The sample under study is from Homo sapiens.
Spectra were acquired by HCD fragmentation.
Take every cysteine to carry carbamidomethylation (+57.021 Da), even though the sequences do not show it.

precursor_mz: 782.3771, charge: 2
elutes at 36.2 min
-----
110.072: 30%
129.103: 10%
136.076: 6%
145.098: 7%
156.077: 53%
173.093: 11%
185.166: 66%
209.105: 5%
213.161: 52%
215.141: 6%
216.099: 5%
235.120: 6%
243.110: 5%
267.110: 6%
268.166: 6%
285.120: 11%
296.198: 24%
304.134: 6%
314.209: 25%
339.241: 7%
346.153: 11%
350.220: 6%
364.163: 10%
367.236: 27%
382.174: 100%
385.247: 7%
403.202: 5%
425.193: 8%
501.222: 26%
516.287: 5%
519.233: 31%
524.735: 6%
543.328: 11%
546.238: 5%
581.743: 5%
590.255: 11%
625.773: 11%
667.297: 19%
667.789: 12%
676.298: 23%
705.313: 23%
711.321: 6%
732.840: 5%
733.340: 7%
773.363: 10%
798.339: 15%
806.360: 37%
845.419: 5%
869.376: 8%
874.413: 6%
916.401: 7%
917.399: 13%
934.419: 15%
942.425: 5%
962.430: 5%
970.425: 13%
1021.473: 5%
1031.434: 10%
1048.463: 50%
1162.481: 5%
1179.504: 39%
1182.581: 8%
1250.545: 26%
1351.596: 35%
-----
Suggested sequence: VLTAMNQTWHPEH [0.99]
Formula: C69H102N20O20S | Monoisotopic mass: 1562.7300 Da | Precursor error: +6.2 ppm | Protein's organism: Homo sapiens | Neutral mass: 1562.740 Da
Interpreted peaks: 382.174 y3, 185.166 a2, 156.077 y1, 213.161 b2, 1048.463 y8, 1179.504 y9, 806.360 y6, 1351.596 y11, 519.233 y4, 110.072 immonium H, 367.236 b4-H2O, 501.222 y4-H2O, 1250.545 y10, 314.209 b3, 296.198 b3-H2O, 705.313 y5, 676.298 y11++, 667.297 y11-H2O++, 934.419 y7, 917.399 y7-NH3, 667.789 y11-NH3++, 590.255 y9++, 285.120 y2, 625.773 y10++, 173.093 TA internal, 364.163 y3-H2O, 773.363 p-H2O++, 1031.434 y8-NH3, 425.193 TWH internal, 1182.581 b10, 916.401 y7-H2O, 145.098 TA-CO internal, 385.247 b4, 733.340 y12++ 13C, 304.134 TAM internal, 267.110 y2-H2O, 235.120 HP internal, 215.141 LT internal, 524.735 y8++, 732.840 y12++, 581.743 y9-NH3++, 1162.481 y9-NH3, 243.110 NQ internal, 516.287 b5